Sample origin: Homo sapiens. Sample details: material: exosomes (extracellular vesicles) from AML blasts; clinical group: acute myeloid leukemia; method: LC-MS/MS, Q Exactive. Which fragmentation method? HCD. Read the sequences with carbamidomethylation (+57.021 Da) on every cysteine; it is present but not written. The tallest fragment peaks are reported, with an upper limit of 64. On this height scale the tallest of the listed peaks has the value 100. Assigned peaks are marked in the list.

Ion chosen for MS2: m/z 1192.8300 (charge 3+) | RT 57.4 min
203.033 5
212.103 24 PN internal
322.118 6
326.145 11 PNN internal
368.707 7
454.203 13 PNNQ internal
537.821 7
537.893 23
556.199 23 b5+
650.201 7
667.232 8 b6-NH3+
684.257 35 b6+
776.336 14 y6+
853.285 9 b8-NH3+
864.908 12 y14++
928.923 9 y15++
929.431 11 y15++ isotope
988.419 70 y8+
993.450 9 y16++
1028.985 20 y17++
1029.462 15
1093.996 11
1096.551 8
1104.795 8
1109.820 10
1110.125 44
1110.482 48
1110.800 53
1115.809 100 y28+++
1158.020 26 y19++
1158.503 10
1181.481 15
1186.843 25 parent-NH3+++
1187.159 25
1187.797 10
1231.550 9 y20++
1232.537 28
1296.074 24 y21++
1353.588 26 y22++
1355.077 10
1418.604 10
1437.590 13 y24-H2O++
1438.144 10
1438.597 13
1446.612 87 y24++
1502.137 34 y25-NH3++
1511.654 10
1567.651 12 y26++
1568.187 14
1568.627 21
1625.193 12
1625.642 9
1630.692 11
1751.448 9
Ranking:
1. DDPNNQGEDEFEEAEQVREENLPDENEEQK as its M+1 isotope (moderate)
2. DDPNNQ(deam)GEDEFEEAEQVREENLPDENEEQK (very weak)
The extra dalton could be deamidation or an isotope peak.
Species: Homo sapiens